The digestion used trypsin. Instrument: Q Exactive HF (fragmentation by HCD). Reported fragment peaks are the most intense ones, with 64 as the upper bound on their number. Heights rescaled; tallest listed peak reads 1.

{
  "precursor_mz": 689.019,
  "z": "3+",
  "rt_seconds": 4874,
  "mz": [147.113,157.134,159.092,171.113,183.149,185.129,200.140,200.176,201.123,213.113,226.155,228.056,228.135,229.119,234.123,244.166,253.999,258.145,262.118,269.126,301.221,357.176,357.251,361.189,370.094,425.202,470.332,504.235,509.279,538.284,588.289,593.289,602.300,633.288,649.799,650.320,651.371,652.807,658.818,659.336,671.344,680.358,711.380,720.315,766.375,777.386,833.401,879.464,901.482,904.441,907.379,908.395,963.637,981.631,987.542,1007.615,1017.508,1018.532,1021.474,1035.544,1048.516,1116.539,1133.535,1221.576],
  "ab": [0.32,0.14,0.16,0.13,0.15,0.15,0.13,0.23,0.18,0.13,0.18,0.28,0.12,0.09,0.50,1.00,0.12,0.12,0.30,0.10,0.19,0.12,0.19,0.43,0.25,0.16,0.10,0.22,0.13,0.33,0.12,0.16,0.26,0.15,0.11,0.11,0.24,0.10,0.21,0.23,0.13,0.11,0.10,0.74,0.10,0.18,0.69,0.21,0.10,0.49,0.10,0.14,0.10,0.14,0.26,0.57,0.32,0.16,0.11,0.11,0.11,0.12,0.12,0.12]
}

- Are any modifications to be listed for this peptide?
  Yes, the peptide is modified: oxidation on M10.

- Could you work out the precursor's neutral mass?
  In daltons, 2064.035, from (m/z − 1.00728) × 3.

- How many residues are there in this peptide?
  A total of 19 residues.

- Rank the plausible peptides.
  NFVALADLGM(ox)LAISENNEK
Estimated confidence: 0.90

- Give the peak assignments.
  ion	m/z
y1 +K	147.113
y4 +NNE	504.235
y5 +E	633.288
y6 +S	720.315
y7 +I	833.401
y8 +A	904.441
y9 +L	1017.508
y11 +GM(ox)	1221.576
b2 +NF	262.118
b3 +V	361.189
b9	901.482
b10 +M(ox)	1048.516
y2-H2O	258.145
a2	234.123
internal ADLG	357.176

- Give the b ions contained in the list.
  b2, b3, b9 and b10.

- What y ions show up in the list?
  y1, y4, y5, y6, y7, y8, y9 and y11.

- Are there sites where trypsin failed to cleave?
  Count: 0.

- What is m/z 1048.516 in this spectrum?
  The ion b10 gives the peak at m/z 1048.516; it corresponds to the first 10 residues (NFVALADLGM), charge 1+.